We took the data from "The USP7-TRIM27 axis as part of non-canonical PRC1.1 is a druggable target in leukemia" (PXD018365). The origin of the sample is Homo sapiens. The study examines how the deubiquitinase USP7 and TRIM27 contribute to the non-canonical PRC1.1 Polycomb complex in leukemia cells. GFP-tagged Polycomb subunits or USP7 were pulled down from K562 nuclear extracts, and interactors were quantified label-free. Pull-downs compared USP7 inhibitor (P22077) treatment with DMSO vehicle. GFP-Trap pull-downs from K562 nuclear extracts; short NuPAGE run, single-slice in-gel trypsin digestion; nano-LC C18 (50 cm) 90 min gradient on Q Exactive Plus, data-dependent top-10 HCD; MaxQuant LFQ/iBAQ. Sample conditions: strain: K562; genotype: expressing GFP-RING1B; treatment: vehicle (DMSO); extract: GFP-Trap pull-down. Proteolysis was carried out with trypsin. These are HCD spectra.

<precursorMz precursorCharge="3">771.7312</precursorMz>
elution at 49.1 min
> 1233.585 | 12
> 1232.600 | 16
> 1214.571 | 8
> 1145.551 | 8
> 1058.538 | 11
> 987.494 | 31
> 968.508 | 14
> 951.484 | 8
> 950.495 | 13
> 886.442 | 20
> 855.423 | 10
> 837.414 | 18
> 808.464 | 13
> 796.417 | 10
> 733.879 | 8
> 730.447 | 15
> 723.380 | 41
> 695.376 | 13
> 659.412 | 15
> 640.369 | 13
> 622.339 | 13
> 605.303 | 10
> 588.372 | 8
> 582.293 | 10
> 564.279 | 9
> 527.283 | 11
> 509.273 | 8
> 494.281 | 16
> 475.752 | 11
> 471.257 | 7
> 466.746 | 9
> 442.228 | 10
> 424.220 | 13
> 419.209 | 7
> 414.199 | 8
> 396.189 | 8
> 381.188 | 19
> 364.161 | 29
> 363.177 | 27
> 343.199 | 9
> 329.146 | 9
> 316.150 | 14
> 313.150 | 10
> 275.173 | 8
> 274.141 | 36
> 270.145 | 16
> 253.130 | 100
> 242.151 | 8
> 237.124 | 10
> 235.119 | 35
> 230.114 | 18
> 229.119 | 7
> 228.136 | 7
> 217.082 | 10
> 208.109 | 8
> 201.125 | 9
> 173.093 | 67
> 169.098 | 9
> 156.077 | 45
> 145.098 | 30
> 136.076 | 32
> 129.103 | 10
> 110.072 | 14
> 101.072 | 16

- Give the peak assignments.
  156.077 y(1) +H, 253.130 y(2) +P, 381.188 y(3) +Q, 494.281 y(4) +I, 622.339 y(5) +Q, 723.380 y(6) +T, 886.442 y(7) +Y, 987.494 y(8) +T, 1058.538 y(9) +A, 1145.551 y(10) +S, 1232.600 y(11) +S, 173.093 b(2) +TA, 274.141 b(3) +T, 442.228 b(5) +PA, 855.423 b(9), 968.508 b(10) +L, 235.119 y(2)-H2O, 363.177 y(3)-H2O, 364.161 y(3)-NH3, 605.303 y(5)-NH3, 564.279 y(10)-H2O++, 1214.571 y(11)-H2O, 424.220 b(5)-H2O, 837.414 b(9)-H2O, 950.495 b(10)-H2O, 951.484 b(10)-NH3, 145.098 a(2), 169.098 int(PA), 201.125 int(IS), 230.114 int(QT), 242.151 int(QI), 270.145 int(ATP), 313.150 int(PSQ), 343.199 int(QTL), 414.199 int(PSQT), 471.257 int(TQIQ), 527.283 int(PSQTL), 582.293 int(PAPSQT), 640.369 int(PSQTLI), 101.072 imm Q, 110.072 imm H, 136.076 imm Y

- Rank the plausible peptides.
    TATPAPSQTLISSATYTQIQPH (0.99)

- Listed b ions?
  b2, b3, b5, b9 and b10.

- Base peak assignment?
  It is y(2) at m/z 253.130: the last 2 residues (PH), charge 1+.

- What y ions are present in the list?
  y1, y2, y3, y4, y5, y6, y7, y8, y9, y10 and y11.

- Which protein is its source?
  Polyhomeotic-like protein 1 (PHC1, P78364), residues 356 to 377.